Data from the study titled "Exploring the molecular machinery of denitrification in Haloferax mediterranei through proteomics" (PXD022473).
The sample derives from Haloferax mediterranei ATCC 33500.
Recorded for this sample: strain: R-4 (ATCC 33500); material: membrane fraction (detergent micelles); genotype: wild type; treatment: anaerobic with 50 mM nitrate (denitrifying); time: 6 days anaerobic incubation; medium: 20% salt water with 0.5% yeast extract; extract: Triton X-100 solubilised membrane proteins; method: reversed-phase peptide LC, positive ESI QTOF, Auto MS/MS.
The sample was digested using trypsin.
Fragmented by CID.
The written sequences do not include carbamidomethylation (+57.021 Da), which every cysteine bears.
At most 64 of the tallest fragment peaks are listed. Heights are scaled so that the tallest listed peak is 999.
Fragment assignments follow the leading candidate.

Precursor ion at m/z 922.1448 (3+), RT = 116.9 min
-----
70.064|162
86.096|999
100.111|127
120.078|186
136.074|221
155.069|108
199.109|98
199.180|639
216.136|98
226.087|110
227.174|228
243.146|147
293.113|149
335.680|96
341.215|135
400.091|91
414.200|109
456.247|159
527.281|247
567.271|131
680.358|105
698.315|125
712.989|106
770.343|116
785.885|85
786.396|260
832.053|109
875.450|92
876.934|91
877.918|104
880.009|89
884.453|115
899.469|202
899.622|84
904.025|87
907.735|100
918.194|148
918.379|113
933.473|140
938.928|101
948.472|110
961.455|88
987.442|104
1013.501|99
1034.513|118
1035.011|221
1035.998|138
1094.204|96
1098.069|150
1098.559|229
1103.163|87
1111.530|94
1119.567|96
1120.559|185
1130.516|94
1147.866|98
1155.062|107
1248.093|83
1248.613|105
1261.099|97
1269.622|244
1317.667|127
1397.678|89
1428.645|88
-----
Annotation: y6+ at 786.40 | y7+ at 899.47 | y11+ at 1397.68 | y17++ at 1034.51 | y19++ at 1119.57 | y22++ at 1269.62 | b2+ at 227.17 | b3+ at 341.22 | b4+ at 456.25 | b5+ at 527.28 | b17++ at 933.47 | y22-NH3++ at 1261.10 | y23-NH3++ at 1317.67 | b6-NH3+ at 567.27 | b7-NH3+ at 680.36 | a2+ at 199.18 | internal AK[Carbamyl] at 243.15 | internal LNDA at 414.20 | P immonium at 70.06 | L/I immonium at 86.10 | F immonium at 120.08 | Y immonium at 136.07 | y17++ isotope at 1035.01
Peptide matches:
- LLNDAGLELADAK[Carbamyl]HDFVIPFGFYR - less likely, 30%
- something else - more likely than not, 70%